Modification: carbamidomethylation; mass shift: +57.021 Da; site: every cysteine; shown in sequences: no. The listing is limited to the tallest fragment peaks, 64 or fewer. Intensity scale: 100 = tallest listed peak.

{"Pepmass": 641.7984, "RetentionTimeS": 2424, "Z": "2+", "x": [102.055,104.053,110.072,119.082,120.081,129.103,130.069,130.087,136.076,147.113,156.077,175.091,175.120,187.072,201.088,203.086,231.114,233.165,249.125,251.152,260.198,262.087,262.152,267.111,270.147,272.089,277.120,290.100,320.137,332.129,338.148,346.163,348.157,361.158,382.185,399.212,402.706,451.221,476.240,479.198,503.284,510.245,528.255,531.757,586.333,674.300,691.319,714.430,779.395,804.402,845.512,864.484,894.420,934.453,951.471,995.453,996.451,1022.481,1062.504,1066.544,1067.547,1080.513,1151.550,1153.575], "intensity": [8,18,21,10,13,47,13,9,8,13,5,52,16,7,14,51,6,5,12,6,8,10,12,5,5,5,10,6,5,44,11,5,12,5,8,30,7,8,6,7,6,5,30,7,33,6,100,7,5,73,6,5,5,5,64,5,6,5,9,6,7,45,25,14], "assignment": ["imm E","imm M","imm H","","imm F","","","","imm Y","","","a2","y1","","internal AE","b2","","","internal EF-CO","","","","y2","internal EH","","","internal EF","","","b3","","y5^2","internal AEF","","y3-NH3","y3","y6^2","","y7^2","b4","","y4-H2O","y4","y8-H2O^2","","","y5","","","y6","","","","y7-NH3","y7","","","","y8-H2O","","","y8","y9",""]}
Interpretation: MAEFLYEHSR - 99%
Modifications: none | Chemical formula: C57H83N15O17S | Monoisotopic mass: 1281.5812 Da | Precursor error: +0.8 ppm | Share of listed intensity explained: 71% | Backbone bonds with an ion: 9 of 9 | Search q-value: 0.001 | Source protein: Afamin isoform X1 (AFM, A0A6J2DHZ3) | Position in protein: 351-360 | Measured neutral mass: 1281.582 Da | Termini: one end was not made by the enzyme | Residues the ladder does not order: none

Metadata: Organism of origin: Zalophus californianus. The peptides result from digestion with trypsin. MS used: Orbitrap Fusion Lumos.